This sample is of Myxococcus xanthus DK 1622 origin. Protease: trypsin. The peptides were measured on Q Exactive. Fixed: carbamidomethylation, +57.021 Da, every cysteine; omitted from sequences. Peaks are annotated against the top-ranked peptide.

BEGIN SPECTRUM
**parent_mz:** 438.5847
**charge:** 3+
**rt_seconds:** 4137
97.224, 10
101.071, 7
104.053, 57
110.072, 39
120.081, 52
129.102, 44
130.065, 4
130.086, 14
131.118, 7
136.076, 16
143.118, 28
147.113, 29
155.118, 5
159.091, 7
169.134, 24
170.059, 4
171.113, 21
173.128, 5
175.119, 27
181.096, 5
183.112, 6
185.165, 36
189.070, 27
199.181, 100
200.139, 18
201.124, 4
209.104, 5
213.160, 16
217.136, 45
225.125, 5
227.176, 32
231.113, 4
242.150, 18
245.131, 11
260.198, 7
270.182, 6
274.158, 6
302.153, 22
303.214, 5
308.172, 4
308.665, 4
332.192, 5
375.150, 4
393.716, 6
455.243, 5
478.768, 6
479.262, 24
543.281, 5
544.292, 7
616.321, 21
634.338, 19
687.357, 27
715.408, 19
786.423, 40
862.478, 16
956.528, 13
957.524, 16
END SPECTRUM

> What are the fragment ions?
[(147.11, "y1 +K"), (332.19, "y3 +GQ"), (479.26, "y4 +F"), (616.32, "y5 +H"), (308.67, "y5++"), (687.36, "y6 +A"), (786.42, "y7 +V"), (393.72, "y7++"), (956.53, "y9 +GI"), (478.77, "y9++"), (544.29, "y10++ +M"), (227.18, "b2 +LL"), (129.10, "y1-H2O"), (130.09, "y1-NH3"), (199.18, "a2"), (143.12, "GI-CO internal"), (171.11, "GI internal"), (185.17, "IV-CO internal"), (189.07, "MG internal"), (209.10, "AH internal"), (213.16, "IV internal"), (217.14, "LM-CO internal"), (245.13, "LM internal"), (270.18, "GIV internal"), (302.15, "LMG internal"), (308.17, "VAH internal"), (455.24, "VAHF internal"), (101.07, "immonium Q"), (104.05, "immonium M"), (110.07, "immonium H"), (120.08, "immonium F"), (957.52, "y9 13C")]

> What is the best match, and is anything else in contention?
LLMGIVAHFGQK
Posterior probability: 0.99

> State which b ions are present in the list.
b2.